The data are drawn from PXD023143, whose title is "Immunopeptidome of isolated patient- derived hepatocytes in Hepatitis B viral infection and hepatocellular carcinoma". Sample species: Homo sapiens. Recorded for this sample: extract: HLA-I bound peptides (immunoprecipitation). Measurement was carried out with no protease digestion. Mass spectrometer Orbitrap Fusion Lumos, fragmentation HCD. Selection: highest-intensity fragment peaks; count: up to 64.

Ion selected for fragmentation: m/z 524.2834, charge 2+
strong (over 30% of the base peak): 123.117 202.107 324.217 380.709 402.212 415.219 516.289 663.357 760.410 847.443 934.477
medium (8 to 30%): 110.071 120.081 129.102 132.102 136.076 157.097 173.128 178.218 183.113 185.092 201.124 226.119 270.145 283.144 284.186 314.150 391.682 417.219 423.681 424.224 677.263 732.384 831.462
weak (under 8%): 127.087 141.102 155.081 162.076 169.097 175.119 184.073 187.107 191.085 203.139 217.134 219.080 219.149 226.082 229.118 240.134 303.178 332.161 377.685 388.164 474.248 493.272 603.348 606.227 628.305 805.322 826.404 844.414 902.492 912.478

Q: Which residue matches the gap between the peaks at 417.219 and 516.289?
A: The separation is 99.070, consistent with valine (V) at residue mass 99.068.

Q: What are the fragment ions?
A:
- y_1, 175.119
- y_2, 303.178
- y_3, 417.219
- y_4, 516.289
- y_5, 663.357
- y_6, 760.410
- y_6 2+, 380.709
- y_7, 847.443
- y_7 2+, 424.224
- y_8, 934.477
- b_2, 201.124
- y_7-H2O 2+, 415.219
- b_2-H2O, 183.113
- b_3-H2O, 270.145
- a_2, 173.128
- int(SP-CO), 157.097
- int(SP), 185.092
- int(SPF-H2O), 314.150
- int(SPF), 332.161
- immonium F, 120.081

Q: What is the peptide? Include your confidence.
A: LSSPFVNQR, probability 99%

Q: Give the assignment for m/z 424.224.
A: mz=424.224; ion=y_7 2+; description=the last 7 residues (SPFVNQR), charge 2+

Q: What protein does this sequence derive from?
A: TLC domain-containing protein 4 (TLCD4, Q96MV1), residues 150 to 158.

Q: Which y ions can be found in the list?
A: y1, y2, y3, y4, y5, y6, y7 and y8.

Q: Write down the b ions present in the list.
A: b2.